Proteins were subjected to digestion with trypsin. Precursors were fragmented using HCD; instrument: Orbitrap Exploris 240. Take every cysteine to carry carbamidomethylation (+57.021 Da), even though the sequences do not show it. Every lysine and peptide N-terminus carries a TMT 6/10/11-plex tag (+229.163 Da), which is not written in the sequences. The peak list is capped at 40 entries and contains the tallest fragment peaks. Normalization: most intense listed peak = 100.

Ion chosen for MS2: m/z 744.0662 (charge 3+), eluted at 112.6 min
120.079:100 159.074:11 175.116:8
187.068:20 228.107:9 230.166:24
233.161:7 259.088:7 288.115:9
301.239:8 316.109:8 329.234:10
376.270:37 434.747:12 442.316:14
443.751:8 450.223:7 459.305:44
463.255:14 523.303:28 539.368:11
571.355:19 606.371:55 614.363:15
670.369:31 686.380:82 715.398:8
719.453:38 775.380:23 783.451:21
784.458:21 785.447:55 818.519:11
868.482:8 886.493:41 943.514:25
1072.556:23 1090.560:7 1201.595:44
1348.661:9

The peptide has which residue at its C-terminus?
Lysine (K).

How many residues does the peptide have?
15 amino acid residues.

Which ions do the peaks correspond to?
y1 = 376.270, y2 = 523.303, y3 = 670.369, y4 = 783.451, b1 = 329.234, b2 = 442.316, b3 = 571.355, b4 = 686.380, b5 = 785.447, b6 = 886.493, b7 = 943.514, b8 = 1072.556, b9 = 1201.595, b10 = 1348.661, y2-CH4SO = 459.305, y3-CH4SO = 606.371, y4-CH4SO = 719.453, y5-CH4SO = 818.519, b6-H2O = 868.482, a1 = 301.239, TG internal = 159.074, GE internal = 187.068, EE internal = 259.088, TGE internal = 288.115, GEE internal = 316.109, immonium F = 120.079, intact tag = 230.166

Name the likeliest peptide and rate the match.
1. VLEDVTGEEFVLFM[+15.9949]K (near certain)

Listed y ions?
y1, y2, y3 and y4.

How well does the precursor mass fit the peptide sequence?
Theoretical m/z 744.0742; mass error -10.8 ppm.

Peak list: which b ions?
b1, b2, b3, b4, b5, b6, b7, b8, b9 and b10.

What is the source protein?
Apoptosis inhibitor 5 (Api5, O35841), residues 182 to 196.